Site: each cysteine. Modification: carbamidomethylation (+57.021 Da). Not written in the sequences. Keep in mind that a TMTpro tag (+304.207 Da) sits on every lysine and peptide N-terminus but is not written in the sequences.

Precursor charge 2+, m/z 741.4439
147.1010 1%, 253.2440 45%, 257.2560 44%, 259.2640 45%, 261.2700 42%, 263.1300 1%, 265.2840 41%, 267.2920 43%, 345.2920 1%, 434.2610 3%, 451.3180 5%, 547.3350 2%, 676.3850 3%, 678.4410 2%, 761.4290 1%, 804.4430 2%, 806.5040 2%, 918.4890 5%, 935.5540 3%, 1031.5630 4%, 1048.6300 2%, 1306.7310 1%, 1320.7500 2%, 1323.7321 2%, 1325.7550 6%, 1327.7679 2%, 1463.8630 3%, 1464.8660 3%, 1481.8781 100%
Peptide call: ELEQNIK
ID confidence: 90%
Monoisotopic mass: 1480.8746 Da | Precursor mass error: -0.9 ppm | Observed mass: 1480.873 Da | Stretches of unproven order: none
Assignments: precursor (1481.8781) | b5 (918.4890) | y1 (451.3180) | b6 (1031.5630) | b3 (676.3850) | b1 (434.2610) | y5 (935.5540) | y3 (678.4410) | b2 (547.3350) | b4 (804.4430) | y6 (1048.6300) | y4 (806.5040)

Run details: Taxonomy: Cricetulus griseus. The sample: run type: fraction series; strain: CHO-K1 GS; material: cells; extract: tryptic peptides, high pH reversed-phase fraction; fraction: fraction 2. The protease used was trypsin. MS/MS acquired on timsTOF Pro.